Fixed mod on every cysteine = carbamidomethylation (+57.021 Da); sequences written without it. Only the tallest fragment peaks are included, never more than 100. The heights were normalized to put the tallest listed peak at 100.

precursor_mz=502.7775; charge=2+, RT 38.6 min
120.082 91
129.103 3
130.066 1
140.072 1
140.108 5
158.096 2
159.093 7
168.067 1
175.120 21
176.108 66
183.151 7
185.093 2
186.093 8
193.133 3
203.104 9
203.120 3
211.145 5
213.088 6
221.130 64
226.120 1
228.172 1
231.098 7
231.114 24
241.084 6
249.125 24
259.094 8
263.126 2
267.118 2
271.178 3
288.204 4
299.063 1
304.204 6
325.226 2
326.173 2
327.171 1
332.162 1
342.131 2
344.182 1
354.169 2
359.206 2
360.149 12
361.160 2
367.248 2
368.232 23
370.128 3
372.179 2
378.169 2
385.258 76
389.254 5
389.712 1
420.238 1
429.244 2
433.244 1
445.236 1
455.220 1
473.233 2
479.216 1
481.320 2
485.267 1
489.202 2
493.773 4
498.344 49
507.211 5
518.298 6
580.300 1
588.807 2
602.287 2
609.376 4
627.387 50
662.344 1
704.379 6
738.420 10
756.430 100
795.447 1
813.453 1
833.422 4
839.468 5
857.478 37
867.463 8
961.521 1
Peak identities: [(175.120, "y1 +R"), (288.204, "y2 +I"), (385.258, "y3 +P"), (498.344, "y4 +I"), (627.387, "y5 +E"), (756.430, "y6 +E"), (857.478, "y7 +T"), (429.244, "y7^2+"), (249.125, "b2 +FT"), (378.169, "b3 +E"), (507.211, "b4 +E"), (158.096, "y1-NH3"), (271.178, "y2-NH3"), (367.248, "y3-H2O"), (368.232, "y3-NH3"), (481.320, "y4-NH3"), (609.376, "y5-H2O"), (738.420, "y6-H2O"), (839.468, "y7-H2O"), (420.238, "y7-H2O^2+"), (231.114, "b2-H2O"), (489.202, "b4-H2O"), (602.287, "b5-H2O"), (221.130, "a2"), (479.216, "a4"), (493.773, "prec-H2O^2+"), (183.151, "int. IP-CO"), (203.104, "int. TE-CO"), (211.145, "int. IP"), (213.088, "int. TE-H2O"), (231.098, "int. TE"), (241.084, "int. EE-H2O"), (259.094, "int. EE"), (354.169, "int. EEI-H2O"), (372.179, "int. EEI"), (120.082, "immonium F")]
Peptide candidates: {"FTEEIPIR": "confident"}
Monoisotopic mass: 1003.5338 Da
Bonds covered: 7 of 7
Protein: L-aminoadipate-semialdehyde dehydrogenase-phosphopantetheinyl transferase (AASDHPPT, Q9NRN7)
Residues: 297-304
Precursor neutral mass: 1003.540 Da
Residues the ladder does not order: none

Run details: The sample under study is from Homo sapiens. Fragmented using HCD.